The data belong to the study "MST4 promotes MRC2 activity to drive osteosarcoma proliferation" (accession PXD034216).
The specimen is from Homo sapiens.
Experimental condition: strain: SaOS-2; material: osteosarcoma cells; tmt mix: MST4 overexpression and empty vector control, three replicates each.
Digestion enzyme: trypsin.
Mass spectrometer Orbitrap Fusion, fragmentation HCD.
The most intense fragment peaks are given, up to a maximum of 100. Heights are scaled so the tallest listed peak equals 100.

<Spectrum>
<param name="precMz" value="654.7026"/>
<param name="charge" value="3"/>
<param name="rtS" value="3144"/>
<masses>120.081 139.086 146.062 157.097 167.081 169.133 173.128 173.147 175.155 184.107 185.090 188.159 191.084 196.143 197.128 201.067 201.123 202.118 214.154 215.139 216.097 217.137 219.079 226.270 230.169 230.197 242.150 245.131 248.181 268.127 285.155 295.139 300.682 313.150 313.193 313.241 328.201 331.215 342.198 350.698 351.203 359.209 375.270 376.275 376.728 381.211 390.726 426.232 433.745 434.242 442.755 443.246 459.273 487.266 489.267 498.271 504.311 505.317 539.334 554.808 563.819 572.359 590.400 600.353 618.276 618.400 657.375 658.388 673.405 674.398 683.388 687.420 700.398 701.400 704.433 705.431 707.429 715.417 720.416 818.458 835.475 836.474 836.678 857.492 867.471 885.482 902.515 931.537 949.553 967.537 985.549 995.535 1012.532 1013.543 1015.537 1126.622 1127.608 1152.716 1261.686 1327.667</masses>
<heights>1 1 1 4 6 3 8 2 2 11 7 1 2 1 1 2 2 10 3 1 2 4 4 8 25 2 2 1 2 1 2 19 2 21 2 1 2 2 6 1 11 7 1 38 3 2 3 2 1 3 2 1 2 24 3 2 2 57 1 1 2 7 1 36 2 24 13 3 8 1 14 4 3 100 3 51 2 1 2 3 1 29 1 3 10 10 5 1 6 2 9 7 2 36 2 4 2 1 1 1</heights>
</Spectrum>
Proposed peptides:
#1 [TMT6plex]-EQLTPSQIMSLEK[TMT6plex] - almost certain
Mods: a TMT 6/10/11-plex tag on the N-terminus and a TMT 6/10/11-plex tag on K13 | Elemental formula: C80[13C]8H150N18[15N]2O27S | Theoretical neutral mass: 1961.0909 Da | Bonds covered: 11 of 12 | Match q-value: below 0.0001 | Protein's organism: Homo sapiens | Observed mass: 1961.086 Da | Order not fixed by the main ion series: P5-S6
Fragment assignments: internal PS-28 at 157.097, internal PS-18 at 167.081, internal SL-28 at 173.128, internal PS at 185.090, internal MS-28 at 191.084, internal LT-18 at 197.128, internal MS-18 at 201.067, internal SL at 201.123, internal QL-28 at 214.154, internal LT at 215.139, internal SQ at 216.097, internal IM-28 at 217.137, internal MS at 219.079, cleaved tag at 230.169, internal QL at 242.150, internal IM at 245.131, internal PSQ-18 at 295.139, internal PSQ at 313.150, a1 at 331.215, b1 at 359.209, y1 at 376.275, internal PSQI at 426.232, a2 at 459.273, b2 at 487.266, y2 at 505.317, a3 at 572.359, b3 at 600.353, y3 at 618.400, a4 at 673.405, b4-18 at 683.388, y4-18 at 687.420, b4 at 701.400, y4 at 705.431, y5-18 at 818.458, y5 at 836.474, a6 at 857.492, b6-18 at 867.471, b6 at 885.482, y6-18 at 931.537, y6 at 949.553, a7 at 985.549, b7-18 at 995.535, b7 at 1013.543, b8 at 1126.622, y9 at 1261.686, b10-17 at 1327.667